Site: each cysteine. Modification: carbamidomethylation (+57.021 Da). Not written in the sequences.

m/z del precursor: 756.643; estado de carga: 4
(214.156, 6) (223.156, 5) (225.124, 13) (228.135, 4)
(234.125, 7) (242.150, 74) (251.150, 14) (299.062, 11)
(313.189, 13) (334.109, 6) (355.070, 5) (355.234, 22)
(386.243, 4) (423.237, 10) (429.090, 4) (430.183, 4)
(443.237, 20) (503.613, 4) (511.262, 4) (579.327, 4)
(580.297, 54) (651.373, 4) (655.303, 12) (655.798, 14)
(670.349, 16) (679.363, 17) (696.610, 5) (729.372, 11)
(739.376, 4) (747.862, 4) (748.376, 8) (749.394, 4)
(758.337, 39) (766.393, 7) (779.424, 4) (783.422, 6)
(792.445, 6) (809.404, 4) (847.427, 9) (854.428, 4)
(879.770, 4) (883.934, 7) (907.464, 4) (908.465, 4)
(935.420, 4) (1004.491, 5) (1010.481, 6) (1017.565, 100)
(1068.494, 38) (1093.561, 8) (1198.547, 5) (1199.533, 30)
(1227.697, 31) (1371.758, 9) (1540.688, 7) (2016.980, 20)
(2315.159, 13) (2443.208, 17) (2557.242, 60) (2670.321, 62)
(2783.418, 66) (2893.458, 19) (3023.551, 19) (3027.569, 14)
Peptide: IQILNQESSKESTGHGSPLPQLVHGGPGR
ID confidence: strong, 90%
Not ruled out: none close
Molecular formula: C129H211N41O43 | Bond coverage: 11 of 28 | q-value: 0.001 | From protein: Bifunctional aldehyde dehydrogenase/enoyl-CoA hydratase (TUM16652_31910, A0ABD0BZ12) | Species: Enterobacter cloacae | Order not shown by the fragments: I1-Q2, L4-T13, G16-S17, P18-L19, P20-Q21, G25-R29
Identified fragments: y10 at 1017.565, b2 at 242.150, y6 at 580.297, y12 at 1227.697, b3 at 355.234, y5 at 443.237, y28-NH3 at 2893.458, y7 at 679.363, b12-H2O²⁺ at 670.349, b2-NH3 at 225.124, y14 at 1371.758, a2 at 214.156, y8 at 792.445, y16²⁺ at 783.422, b14-H2O²⁺ at 749.394, y15³⁺ at 503.613

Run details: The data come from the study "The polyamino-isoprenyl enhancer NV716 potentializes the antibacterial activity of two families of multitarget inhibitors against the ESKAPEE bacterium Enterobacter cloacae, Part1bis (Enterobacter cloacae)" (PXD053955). The material is from Enterobacter cloacae. Sample conditions: strain: ATCC 23355; material: cell lysate; extract: streptavidin enrichment of click-labelled proteins. Digestion was done with trypsin. Instrument used: Q Exactive Plus. Where isotope peaks gave a fragment's charge, it was converted to its singly charged m/z.